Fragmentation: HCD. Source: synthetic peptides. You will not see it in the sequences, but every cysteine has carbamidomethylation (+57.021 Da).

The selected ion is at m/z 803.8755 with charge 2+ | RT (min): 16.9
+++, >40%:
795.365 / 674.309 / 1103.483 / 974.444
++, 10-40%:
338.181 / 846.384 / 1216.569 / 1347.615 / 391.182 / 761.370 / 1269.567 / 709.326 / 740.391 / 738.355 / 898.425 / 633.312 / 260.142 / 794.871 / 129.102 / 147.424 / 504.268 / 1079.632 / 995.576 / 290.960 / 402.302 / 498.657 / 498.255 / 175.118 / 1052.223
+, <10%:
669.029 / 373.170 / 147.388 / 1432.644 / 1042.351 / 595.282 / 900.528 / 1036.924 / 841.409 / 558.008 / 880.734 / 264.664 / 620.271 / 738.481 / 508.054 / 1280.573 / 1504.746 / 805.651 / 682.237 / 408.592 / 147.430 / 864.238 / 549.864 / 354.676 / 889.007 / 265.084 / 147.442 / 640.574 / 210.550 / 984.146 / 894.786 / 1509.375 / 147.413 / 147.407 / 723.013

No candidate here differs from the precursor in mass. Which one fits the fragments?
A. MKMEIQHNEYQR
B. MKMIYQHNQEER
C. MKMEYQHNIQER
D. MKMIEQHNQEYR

MKMIEQHNQEYR (D).

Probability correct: 99%
Ion assignments: y1 (175.118) | b2 (260.142) | y2 (338.181) | b3-H2O (373.170) | b3 (391.182) | b4 (504.268) | y4 (595.282) | b5 (633.312) | y10++ (674.309) | y5 (709.326) | y11++ (738.355) | b6 (761.370) | p-H2O++ (794.871) | p-NH3++ (795.365) | y6 (846.384) | b7 (898.425) | y7 (974.444) | y8 (1103.483) | y9 (1216.569) | b10 (1269.567) | y10 (1347.615) | b11 (1432.644)